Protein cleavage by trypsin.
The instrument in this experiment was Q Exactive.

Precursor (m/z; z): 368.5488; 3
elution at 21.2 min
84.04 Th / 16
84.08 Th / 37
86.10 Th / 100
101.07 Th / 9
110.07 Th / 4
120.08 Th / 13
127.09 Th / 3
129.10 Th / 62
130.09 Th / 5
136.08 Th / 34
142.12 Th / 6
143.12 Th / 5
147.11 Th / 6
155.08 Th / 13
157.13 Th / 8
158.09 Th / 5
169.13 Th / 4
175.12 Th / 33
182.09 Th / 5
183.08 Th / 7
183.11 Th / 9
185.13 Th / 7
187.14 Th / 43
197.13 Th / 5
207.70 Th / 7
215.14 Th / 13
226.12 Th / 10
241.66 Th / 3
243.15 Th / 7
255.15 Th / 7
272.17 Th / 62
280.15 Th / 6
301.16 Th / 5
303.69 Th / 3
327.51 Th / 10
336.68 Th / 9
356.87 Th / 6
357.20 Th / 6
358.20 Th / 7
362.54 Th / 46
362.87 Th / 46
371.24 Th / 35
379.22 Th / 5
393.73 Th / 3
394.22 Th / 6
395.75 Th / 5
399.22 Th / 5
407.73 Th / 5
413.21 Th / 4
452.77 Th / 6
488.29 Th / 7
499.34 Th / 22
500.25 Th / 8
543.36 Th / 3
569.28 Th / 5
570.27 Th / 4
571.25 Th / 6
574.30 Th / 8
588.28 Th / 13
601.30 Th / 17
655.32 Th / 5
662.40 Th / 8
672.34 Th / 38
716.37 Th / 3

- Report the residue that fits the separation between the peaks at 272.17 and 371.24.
  With a residue mass of 99.07, valine (V) matches the gap of 99.07.

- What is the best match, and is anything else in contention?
  QANKYKVPR
Reliability: secure

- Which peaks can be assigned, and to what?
  y1 +R	175.12
y2 +P	272.17
y3 +V	371.24
y4 +K	499.34
y5 +Y	662.40
y6^2+ +K	395.75
y7^2+ +N	452.77
y8^2+ +A	488.29
y1-NH3	158.09
y2-NH3	255.15
y4-NH3^2+	241.66
b2-H2O	182.09
b2-NH3	183.08
b5-NH3	588.28
b6-NH3	716.37
b6-H2O^2+	358.20
b7-H2O^2+	407.73
a1	101.07
precursor-H2O^3+	362.54
precursor-NH3^3+	362.87
int. VP-CO	169.13
int. VP	197.13
int. NK	243.15
imm Q-NH3	84.04
imm K-NH3	84.08
imm Y	136.08

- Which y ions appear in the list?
  y1, y2, y3, y4, y5, y6, y7 and y8.